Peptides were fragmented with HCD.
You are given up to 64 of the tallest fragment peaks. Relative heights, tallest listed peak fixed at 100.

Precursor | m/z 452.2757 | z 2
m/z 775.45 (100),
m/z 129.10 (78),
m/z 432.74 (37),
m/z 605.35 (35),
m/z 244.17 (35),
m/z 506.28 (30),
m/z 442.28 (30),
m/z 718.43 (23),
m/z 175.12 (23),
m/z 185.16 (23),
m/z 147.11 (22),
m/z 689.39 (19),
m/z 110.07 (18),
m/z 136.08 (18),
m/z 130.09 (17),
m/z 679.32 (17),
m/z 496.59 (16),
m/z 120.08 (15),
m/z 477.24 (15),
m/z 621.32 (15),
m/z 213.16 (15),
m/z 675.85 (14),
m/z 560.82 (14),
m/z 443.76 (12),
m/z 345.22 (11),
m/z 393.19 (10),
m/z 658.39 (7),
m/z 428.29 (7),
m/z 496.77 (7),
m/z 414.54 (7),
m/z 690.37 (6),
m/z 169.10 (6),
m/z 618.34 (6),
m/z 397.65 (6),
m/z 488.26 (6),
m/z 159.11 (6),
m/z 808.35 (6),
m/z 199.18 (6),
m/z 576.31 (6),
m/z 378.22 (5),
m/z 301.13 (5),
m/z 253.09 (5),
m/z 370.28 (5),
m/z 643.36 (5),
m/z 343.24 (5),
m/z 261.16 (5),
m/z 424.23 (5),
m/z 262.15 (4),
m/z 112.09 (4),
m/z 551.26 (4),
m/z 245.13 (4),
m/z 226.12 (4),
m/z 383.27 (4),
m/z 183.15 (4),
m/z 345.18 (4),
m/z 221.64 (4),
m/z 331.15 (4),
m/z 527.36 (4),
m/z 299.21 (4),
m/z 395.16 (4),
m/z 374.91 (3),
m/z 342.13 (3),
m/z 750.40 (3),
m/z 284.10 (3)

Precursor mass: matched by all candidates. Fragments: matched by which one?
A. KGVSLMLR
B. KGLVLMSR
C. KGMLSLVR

B
The b and y ions that match come to 3 for A, 8 for B and 3 for C.

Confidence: confident, 99%
Peak annotations: 112.09 is imm. R-17; 169.10 is b2-17; 175.12 is y1; 245.13 is y2-17; 262.15 is y2; 299.21 is b3; 383.27 is GLVL internal; 393.19 is y3; 443.76 is precursor-17^2; 488.26 is y4-18; 506.28 is y4; 605.35 is y5; 718.43 is y6; 775.45 is y7